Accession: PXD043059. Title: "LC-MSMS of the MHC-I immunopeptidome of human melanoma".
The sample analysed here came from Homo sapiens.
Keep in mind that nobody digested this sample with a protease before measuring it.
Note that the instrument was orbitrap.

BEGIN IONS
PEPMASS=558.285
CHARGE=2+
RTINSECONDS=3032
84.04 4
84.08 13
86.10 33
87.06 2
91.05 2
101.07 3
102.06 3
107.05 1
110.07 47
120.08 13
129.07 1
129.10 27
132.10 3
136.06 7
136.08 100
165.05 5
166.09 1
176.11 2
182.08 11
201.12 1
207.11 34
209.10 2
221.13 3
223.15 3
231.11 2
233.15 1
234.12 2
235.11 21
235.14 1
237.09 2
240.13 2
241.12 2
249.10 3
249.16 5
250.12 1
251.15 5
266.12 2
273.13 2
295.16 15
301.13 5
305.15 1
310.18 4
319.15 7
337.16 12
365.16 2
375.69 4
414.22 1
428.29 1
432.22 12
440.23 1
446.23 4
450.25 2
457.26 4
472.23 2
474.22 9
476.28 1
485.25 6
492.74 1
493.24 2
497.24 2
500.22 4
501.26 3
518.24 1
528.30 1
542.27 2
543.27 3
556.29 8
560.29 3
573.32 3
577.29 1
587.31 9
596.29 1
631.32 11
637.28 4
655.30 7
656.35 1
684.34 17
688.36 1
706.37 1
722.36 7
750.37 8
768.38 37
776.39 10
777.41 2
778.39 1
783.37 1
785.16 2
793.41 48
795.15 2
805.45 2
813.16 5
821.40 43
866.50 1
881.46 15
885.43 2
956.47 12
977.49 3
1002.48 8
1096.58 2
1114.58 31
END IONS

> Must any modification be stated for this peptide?
Modifications to report: none.

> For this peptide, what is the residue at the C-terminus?
Leucine or isoleucine, written L/I.

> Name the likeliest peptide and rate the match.
AYLHAQHYI (prob. 0.99)

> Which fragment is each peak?
84.04: Q-NH3 immonium; 86.10: L/I immonium; 101.07: Q immonium; 110.07: H immonium; 132.10: y1; 136.08: Y immonium; 207.11: a2; 209.10: HA internal; 223.15: LH-CO internal; 234.12: b4-H2O++; 235.11: b2; 251.15: LH internal; 266.12: QH internal; 273.13: HY-CO internal; 295.16: y2; 301.13: HY internal; 337.16: HAQ internal; 414.22: y3-H2O; 432.22: y3; 450.25: LHAQ internal; 474.22: HAQH internal; 485.25: b4; 492.74: b8++; 500.22: AQHY internal; 542.27: y4-H2O; 556.29: b5; 560.29: y4; 631.32: y5; 656.35: a6; 684.34: b6; 768.38: y6; 793.41: a7; 821.40: b7; 881.46: y7

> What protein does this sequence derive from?
Non-receptor tyrosine-protein kinase TYK2 (TYK2, P29597), residues 1012 to 1020.

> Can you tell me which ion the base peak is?
m/z 136.08 represents Y immonium, namely the immonium ion of tyrosine.

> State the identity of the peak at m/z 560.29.
For m/z 560.29, the assignment is y4: the last 4 residues (QHYI), charge 1+.